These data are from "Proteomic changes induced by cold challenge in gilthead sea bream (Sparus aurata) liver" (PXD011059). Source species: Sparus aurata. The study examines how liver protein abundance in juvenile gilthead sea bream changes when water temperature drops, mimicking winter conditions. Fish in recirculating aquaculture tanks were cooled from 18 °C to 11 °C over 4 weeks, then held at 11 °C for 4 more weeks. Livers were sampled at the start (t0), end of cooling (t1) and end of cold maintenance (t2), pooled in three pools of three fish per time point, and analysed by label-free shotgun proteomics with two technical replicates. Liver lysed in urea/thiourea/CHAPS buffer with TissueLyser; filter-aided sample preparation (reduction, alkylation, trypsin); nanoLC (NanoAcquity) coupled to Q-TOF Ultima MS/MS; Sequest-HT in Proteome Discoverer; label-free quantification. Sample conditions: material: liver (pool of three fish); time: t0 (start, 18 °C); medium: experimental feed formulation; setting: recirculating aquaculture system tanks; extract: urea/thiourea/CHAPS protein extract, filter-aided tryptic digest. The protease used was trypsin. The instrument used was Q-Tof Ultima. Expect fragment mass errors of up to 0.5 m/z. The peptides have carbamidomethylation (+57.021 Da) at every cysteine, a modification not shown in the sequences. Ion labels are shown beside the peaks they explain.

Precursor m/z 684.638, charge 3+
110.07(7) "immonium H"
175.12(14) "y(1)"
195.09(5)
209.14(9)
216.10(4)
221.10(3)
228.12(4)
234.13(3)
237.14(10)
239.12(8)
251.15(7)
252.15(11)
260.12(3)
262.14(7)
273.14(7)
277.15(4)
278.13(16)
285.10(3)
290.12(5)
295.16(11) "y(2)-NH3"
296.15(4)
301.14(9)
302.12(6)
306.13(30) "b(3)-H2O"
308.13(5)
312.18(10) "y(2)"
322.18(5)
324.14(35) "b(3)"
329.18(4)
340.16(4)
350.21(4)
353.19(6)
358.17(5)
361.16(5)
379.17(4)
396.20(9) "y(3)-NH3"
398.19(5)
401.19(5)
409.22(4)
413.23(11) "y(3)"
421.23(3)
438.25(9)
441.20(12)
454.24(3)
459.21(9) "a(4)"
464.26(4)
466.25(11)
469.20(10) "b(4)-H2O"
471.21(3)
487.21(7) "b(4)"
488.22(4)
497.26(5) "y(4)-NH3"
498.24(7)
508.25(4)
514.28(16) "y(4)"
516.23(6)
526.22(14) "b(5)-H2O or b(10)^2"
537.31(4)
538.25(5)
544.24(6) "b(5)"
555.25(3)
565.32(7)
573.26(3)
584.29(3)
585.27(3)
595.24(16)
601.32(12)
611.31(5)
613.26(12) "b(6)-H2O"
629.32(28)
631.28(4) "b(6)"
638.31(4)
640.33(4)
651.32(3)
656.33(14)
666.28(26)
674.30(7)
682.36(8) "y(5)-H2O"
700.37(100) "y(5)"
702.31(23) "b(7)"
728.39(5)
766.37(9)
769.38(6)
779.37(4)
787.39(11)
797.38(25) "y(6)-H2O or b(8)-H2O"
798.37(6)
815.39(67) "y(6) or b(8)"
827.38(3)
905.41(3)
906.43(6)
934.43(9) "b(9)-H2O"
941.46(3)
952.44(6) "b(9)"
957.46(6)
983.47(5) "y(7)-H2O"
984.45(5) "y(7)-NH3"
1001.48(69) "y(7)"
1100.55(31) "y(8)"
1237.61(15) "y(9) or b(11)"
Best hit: EGHYGSALHVWDWTTHR - confident, 99%
Mods: none
Molecular formula: C93H126N28O26
Matched intensity: 55%
Organism: Sparus aurata
Neutral mass: 2050.892 Da
Order not shown by the fragments: E1-H3, L8-H9, W11-D12